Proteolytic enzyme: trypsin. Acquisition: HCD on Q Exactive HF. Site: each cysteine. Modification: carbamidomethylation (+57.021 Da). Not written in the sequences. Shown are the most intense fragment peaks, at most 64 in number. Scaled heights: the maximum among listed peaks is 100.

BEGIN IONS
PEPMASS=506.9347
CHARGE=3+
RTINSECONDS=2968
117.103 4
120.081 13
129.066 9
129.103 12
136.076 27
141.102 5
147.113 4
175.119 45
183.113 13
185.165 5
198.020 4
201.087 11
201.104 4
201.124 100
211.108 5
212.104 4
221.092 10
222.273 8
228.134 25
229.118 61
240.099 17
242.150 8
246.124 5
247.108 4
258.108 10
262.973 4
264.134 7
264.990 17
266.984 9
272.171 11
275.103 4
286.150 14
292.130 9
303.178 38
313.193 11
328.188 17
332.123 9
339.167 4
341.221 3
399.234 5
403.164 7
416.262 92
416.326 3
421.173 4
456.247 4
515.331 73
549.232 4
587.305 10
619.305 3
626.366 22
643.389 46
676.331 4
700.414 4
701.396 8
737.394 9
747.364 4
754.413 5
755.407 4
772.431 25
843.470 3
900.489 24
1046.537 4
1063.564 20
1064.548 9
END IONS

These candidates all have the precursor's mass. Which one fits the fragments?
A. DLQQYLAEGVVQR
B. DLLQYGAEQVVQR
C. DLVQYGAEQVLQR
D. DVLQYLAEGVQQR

C; DLVQYGAEQVLQR.

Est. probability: 99%
Identified fragments: int. GA (129.066), imm(Y) (136.076), y1 (175.119), int. AE (201.087), a2 (201.124), b2-H2O (211.108), int. YG (221.092), int. VQ (228.134), b2 (229.118), int. EQ-H2O (240.099), int. LQ (242.150), int. EQ (258.108), int. QY-CO (264.134), y2-NH3 (286.150), int. QY (292.130), y2 (303.178), b3 (328.188), int. LVQ (341.221), y3-NH3 (399.234), y3 (416.262), int. YGAE (421.173), b4 (456.247), y4 (515.331), y10-H2O 2+ (587.305), b5 (619.305), y5-NH3 (626.366), y5 (643.389), b6 (676.331), b7 (747.364), y6-NH3 (755.407), y6 (772.431), y7 (843.470), y8 (900.489), y9-NH3 (1046.537), y9 (1063.564)